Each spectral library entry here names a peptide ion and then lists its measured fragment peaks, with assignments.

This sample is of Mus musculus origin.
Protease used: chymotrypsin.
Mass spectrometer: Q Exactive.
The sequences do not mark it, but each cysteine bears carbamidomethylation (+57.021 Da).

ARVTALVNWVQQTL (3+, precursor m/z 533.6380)
```text
129.07  2.5
130.07  21.3
132.08  5.4
132.10  21.4 [y1]
146.09  4.7
159.08  2.3
159.09  54.2 [imm(W)]
159.10  2.5
170.06  2.4
185.09  2.2
187.14  2.9
211.12  5.6 [b2-NH3]
212.10  5.9
213.09  2.3
214.12  4.8 [int VN]
215.14  6.0 [y2-H2O]
228.13  5.8 [int VQ]
233.15  19.3 [y2]
239.11  6.0
240.10  9.4
257.12  7.9 [int QQ]
258.16  5.0
273.13  11.7 [int NW-CO]
292.70  2.7
301.13  10.9 [int NW]
306.69  2.4 [b6^2+]
325.19  5.2
326.17  6.6
340.16  4.7 [int QQT-H2O]
341.15  7.0
343.20  9.2 [y3-H2O]
355.18  2.8
356.19  4.8
358.17  2.3 [int QQT]
383.17  2.8
400.20  11.9 [int VNW]
413.25  2.4 [b8^2+]
414.21  2.2 [int WVQ]
453.25  6.3
454.23  12.8
455.28  2.6
471.25  2.2
471.31  10.9
481.00  22.6
483.78  8.3
499.30  47.6 [b5]
506.29  2.8 [b9^2+]
547.31  2.9 [b10-NH3^2+]
584.39  40.1 [a6]
612.38  100.0 [b6]
619.85  2.2 [b11^2+]
637.81  7.0
683.46  16.2 [a7]
711.45  36.0 [b7]
797.51  6.2
825.49  50.7 [b8]
925.04  2.2
983.58  10.2 [a9]
1011.58  15.2 [b9]
1082.64  6.3
1110.65  10.5 [b10]
1155.56  11.0
1155.81  10.9
1238.70  2.5 [b11]
```
Confidence: 99%